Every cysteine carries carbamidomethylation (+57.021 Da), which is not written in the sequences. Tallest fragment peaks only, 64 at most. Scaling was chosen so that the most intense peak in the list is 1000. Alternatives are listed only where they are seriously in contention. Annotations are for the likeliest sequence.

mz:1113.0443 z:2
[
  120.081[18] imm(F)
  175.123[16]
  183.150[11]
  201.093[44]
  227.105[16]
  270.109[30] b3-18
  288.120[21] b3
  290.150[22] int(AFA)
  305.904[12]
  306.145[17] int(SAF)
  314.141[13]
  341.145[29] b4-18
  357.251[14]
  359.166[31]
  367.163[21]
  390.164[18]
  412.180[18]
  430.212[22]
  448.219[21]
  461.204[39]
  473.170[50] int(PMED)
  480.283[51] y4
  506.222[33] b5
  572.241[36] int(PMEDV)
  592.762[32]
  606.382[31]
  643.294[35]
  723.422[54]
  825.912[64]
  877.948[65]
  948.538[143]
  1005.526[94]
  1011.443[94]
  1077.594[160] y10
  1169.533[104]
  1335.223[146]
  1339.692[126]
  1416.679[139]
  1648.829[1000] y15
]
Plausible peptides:
- AESAFAPMEDVEGNLALFVSK	90%
Modified residues: none
Formula: C99H153N23O33S
Monoisotopic mass: 2224.0722 Da
Precursor error: +0.8 ppm
Intensity explained: 51%
Cleavages seen: 5 of 20
Order not fixed by the main ion series: A1-S3, A4-F5, P7-V11, E12-L17, F18-K21

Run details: The study's record names Homo sapiens and Toxoplasma gondii RH. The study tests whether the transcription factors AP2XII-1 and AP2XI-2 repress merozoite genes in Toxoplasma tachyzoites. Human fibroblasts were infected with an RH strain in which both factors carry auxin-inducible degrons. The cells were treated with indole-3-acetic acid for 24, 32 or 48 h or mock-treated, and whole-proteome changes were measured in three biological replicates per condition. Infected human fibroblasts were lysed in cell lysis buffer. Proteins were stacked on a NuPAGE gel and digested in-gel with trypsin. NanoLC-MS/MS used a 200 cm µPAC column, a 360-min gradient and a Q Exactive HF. Sample details: strain: RH AP2XII-1 mAID / AP2XI-2 mAID; material: infected human foreskin fibroblast cells; genotype: AP2XII-1 and AP2XI-2 conditional double knockdown (auxin-inducible degron); treatment: indole-3-acetic acid (AP2 depletion); time: 48 h; medium: DMEM with 10% fetal bovine serum. Digested with trypsin. The data come from Q Exactive HF.